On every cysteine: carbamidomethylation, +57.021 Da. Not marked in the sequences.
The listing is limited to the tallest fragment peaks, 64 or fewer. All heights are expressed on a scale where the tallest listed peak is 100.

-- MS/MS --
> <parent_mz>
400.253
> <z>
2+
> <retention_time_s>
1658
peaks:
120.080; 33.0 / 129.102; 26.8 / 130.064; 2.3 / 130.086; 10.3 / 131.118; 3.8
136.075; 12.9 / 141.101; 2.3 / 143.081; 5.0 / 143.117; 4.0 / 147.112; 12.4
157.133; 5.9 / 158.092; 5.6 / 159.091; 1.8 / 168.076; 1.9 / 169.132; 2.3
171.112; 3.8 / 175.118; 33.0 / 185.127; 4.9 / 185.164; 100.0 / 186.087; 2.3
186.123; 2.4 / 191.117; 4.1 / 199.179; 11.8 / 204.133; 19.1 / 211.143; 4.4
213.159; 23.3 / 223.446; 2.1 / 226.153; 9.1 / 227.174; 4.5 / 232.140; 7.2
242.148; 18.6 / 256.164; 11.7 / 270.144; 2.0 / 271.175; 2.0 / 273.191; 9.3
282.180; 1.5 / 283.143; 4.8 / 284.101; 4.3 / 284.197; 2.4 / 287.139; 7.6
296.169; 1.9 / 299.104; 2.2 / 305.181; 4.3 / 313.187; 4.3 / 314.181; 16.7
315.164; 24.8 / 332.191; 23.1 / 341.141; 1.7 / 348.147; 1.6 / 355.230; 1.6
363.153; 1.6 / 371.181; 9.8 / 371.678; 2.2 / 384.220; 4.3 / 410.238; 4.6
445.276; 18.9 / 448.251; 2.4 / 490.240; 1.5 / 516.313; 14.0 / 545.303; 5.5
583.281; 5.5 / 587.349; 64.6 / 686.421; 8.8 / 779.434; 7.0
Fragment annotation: 147.112 -> y1 +K, 204.133 -> y2 +G, 332.191 -> y3 +Q, 445.276 -> y4 +L, 516.313 -> y5 +A, 587.349 -> y6 +A, 686.421 -> y7 +V, 213.159 -> b2 +LV, 284.197 -> b3 +A, 355.230 -> b4 +A, 129.102 -> y1-H2O, 130.086 -> y1-NH3, 186.123 -> y2-H2O, 314.181 -> y3-H2O, 315.164 -> y3-NH3, 185.164 -> a2, 143.081 -> internal AA, 143.117 -> internal VA-CO, 157.133 -> internal AL-CO, 158.092 -> internal QG-CO, 171.112 -> internal VA, 185.127 -> internal AL, 186.087 -> internal QG, 242.148 -> internal LQ, 256.164 -> internal AAL, 313.187 -> internal ALQ, 384.220 -> internal AALQ
Top hit: LVAALQGK
Estimated confidence: secure
Calculated mass: 798.4963 Da | Share of listed intensity explained: 67% | Cleavages seen: 7 of 7 | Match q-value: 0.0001 | Neutral mass: 798.491 Da | Residues whose order the peaks leave open: none

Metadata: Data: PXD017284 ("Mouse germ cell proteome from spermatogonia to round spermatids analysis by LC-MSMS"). Biological source: Mus musculus. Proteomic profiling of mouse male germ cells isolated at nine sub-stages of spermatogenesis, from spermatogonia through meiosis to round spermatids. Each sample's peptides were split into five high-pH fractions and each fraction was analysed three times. Sample conditions: material: male germ cells; fraction: fraction 5. enzyme=trypsin. Fragmentation was carried out by HCD, with Q Exactive HF as the instrument.